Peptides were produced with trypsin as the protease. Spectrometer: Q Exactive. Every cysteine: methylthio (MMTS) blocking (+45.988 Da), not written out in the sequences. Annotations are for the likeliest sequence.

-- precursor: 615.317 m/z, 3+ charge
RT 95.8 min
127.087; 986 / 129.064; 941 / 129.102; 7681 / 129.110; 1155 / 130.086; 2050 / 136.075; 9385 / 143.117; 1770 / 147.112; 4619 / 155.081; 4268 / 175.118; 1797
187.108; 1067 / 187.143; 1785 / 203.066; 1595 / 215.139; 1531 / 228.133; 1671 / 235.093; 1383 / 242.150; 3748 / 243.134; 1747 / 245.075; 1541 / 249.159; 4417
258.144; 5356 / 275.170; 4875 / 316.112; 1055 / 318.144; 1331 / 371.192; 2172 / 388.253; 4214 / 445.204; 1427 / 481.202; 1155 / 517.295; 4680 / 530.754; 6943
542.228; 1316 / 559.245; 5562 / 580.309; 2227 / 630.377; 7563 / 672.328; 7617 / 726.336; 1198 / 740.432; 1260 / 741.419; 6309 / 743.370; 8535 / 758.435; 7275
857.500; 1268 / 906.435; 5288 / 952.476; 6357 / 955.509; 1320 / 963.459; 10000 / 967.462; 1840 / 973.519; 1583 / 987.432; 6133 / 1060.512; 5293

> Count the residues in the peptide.
16 amino acid residues.

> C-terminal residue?
Lysine, K.

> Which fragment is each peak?
129.102 is y(1)-H2O+, 130.086 is y(1)-NH3+, 147.112 is y(1)+, 203.066 is b(2)+, 215.139 is internal LE-CO, 228.133 is internal NI, 242.150 is internal QL, 243.134 is internal LE, 245.075 is internal ED, 258.144 is y(2)-NH3+, 275.170 is y(2)+, 316.112 is internal AED, 371.192 is internal QLE, 388.253 is y(3)+, 445.204 is b(4)+, 517.295 is y(4)+, 559.245 is b(5)+, 630.377 is y(5)+, 672.328 is b(6)+, 726.336 is b(7)-NH3+, 740.432 is y(6)-H2O+, 741.419 is y(6)-NH3+, 743.370 is b(7)+, 758.435 is y(6)+, 857.500 is y(7)+, 955.509 is y(8)-NH3+, 987.432 is b(9)+

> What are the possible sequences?
1. SDNKNIAEDVQLEIQK: 99%

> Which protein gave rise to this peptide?
Midasin (MDN1, Q12019), residues 1448 to 1463.

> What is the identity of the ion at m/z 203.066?
The peak at m/z 203.066 is b(2)+: the first 2 residues (SD), charge 1+.